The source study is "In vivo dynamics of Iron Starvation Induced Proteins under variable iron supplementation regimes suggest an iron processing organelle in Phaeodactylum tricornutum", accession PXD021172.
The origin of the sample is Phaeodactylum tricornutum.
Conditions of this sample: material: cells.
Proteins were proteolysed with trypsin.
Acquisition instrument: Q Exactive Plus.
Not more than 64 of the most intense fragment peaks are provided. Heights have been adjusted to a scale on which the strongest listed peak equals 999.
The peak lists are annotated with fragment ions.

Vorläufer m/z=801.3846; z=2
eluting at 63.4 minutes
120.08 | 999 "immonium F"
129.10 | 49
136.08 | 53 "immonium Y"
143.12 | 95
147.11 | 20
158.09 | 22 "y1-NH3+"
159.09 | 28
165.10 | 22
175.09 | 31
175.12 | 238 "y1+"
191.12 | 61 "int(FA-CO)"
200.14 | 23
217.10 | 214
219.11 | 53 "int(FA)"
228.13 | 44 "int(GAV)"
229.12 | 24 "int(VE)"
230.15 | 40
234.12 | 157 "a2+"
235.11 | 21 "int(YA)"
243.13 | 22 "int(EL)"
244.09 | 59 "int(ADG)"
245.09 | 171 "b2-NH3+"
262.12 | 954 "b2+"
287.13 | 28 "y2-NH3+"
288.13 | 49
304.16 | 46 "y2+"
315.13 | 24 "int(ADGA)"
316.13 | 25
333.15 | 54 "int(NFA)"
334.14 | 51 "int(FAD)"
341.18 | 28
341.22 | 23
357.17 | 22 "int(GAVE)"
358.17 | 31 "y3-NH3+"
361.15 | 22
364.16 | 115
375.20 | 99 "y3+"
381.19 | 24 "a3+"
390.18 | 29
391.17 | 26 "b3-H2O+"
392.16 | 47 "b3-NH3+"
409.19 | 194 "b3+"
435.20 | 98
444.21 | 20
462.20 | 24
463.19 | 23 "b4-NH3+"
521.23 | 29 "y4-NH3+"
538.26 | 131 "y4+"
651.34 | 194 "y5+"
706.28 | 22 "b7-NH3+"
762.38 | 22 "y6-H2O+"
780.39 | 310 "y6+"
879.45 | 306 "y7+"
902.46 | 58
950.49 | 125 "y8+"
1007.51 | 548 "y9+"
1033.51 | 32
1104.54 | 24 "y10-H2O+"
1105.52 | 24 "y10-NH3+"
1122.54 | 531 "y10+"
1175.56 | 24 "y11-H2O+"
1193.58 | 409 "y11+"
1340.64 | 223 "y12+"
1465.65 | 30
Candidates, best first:
  FNFADGAVELYAER: 99%
Bond coverage: 12 of 13 | From protein: 40S ribosomal protein S3 (PTTT1_LOCUS48899, A0A8J9X6S6) | Location: 73-86 | Protein's organism: Phaeodactylum tricornutum | Observed mass: 1600.755 Da | Order not shown by the fragments: F1-N2